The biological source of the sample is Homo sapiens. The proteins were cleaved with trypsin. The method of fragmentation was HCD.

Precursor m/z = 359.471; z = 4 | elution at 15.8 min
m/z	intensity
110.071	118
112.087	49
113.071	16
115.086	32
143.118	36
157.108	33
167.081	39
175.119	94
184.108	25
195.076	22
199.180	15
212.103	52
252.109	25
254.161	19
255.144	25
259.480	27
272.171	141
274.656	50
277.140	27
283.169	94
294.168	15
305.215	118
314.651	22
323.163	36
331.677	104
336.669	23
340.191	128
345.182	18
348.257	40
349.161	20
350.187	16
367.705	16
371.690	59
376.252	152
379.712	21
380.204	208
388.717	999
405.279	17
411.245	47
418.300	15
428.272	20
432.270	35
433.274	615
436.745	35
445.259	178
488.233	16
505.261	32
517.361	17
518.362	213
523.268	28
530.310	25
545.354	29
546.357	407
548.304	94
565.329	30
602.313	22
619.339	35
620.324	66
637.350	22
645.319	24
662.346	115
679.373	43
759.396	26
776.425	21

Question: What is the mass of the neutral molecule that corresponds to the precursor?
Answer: 1433.855 Da, which is the difference m/z − 1.00728 multiplied by 4.

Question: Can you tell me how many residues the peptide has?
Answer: 10 amino acid residues.

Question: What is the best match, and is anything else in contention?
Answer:
  [+304.2071]-AGLLPNHRPR (confidence 0.99)

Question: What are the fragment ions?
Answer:
immonium H 110.07
immonium R-17 112.09
y1-18 157.11
y1 175.12
int(PN-28) 184.11
int(PN) 212.10
int(NH) 252.11
y2-18 254.16
y2-17 255.14
y6^3+ 259.48
y2 272.17
y4-17^2+ 274.66
y4^2+ 283.17
int(HR) 294.17
cleaved tag 305.22
y5-17^2+ 331.68
y5^2+ 340.19
a1 348.26
int(PNH) 349.16
b1 376.25
y6-17^2+ 380.20
y6^2+ 388.72
a2 405.28
y3-17 411.25
y3 428.27
b2 433.27
y7-17^2+ 436.75
y7^2+ 445.26
int(PNHR) 505.26
a3 518.36
y9^2+ 530.31
b3 546.36
y4-17 548.30
y4 565.33
int(PNHRP) 602.31
y5-17 662.35
y5 679.37
y6-17 759.40
y6 776.43

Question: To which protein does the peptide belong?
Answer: Large ribosomal subunit protein mL66 (MRPS18A, Q9NVS2), residues 125 to 134.